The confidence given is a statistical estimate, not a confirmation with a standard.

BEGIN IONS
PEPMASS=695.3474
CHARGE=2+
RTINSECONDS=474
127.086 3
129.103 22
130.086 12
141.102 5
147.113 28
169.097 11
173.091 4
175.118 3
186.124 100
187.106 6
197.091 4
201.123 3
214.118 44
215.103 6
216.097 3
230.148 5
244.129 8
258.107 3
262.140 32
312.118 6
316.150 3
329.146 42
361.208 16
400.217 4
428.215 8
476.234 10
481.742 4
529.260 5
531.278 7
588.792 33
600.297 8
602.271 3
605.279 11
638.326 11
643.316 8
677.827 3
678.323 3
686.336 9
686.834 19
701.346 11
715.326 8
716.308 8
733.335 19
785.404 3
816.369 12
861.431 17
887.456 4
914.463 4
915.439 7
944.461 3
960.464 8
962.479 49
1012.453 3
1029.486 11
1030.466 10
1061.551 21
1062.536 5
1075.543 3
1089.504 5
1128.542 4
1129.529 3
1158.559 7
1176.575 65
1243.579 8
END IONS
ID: NVDVTKQEDVDK - 0.99
Modified residues: none
Molecular formula: C57H96N16O24
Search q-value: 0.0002
Protein: Enolase (ENO1, A0A2B4S5S2)
Species: Stylophora pistillata
Measured neutral mass: 1388.680 Da
Residues whose order the peaks leave open: none
Assignments:
* 129.10 = y1-H2O
* 130.09 = y1-NH3
* 147.11 = y1
* 186.12 = a2
* 187.11 = internal VD-CO
* 197.09 = b2-NH3
* 201.12 = internal VT
* 214.12 = b2
* 215.10 = internal VD
* 230.15 = internal TK
* 244.13 = y2-H2O
* 258.11 = internal QE
* 262.14 = y2
* 312.12 = b3-NH3
* 316.15 = internal DVT
* 329.15 = b3
* 361.21 = y3
* 400.22 = a4
* 428.22 = b4
* 476.23 = y4
* 481.74 = y8^2
* 529.26 = b5
* 531.28 = y9^2
* 588.79 = y10^2
* 605.28 = y5
* 638.33 = y11^2
* 686.34 = precursor-H2O^2
* 686.83 = precursor-NH3^2
* 715.33 = y6-H2O
* 716.31 = y6-NH3
* 733.34 = y6
* 861.43 = y7
* 914.46 = b8
* 944.46 = y8-H2O
* 962.48 = y8
* 1012.45 = b9-NH3
* 1029.49 = b9
* 1061.55 = y9
* 1158.56 = y10-H2O
* 1176.58 = y10
* 1243.58 = b11

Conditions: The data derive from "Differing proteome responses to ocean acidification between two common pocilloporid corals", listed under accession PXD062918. The sample originates from Stylophora pistillata. The study asks how two pocilloporid corals, Stylophora pistillata and Pocillopora damicornis, adjust their proteomes to ocean acidification. Colonies were kept for about two months in seawater at control (~480 ppm), moderate (~940 ppm) or high (~2800 ppm) pCO2, and whole-body tissue was analysed by label-free quantitative proteomics with three or more replicates per species and treatment. Recorded for this sample: material: whole body tissue; treatment: seawater pCO2 ~480 ppm (control); time: 62 days; medium: seawater at 28 C; method: Q Exactive HF, label-free. Protein cleavage by trypsin. Ions fragmented via HCD.